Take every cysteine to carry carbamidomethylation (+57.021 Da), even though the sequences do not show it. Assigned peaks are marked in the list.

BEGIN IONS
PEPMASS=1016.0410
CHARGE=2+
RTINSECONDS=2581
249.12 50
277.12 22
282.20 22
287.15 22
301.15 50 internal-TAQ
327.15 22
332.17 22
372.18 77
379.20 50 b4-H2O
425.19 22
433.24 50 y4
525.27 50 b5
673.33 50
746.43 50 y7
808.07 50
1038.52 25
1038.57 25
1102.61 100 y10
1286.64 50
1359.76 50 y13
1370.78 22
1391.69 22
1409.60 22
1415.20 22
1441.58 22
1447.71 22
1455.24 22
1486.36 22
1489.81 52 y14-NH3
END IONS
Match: [Gln->pyro-Glu]-QITAQFGSLENLISITNAK - 90%
Modifications: cyclisation to pyroglutamate on the N-terminus
Cleavages seen: 5 of 18
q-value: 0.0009
Observed mass: 2030.067 Da
Residues the ladder does not order: Q1-Q5, G7-L9, E10-L12, I13-I15, T16-K19

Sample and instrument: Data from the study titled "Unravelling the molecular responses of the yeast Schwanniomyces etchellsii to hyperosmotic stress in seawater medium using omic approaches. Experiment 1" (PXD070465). Sample details: organism: Schwanniomyces etchellsii; strain: CECT 11406; material: yeast cells. Digestion enzyme: trypsin. Spectrometer: TripleTOF 6600+.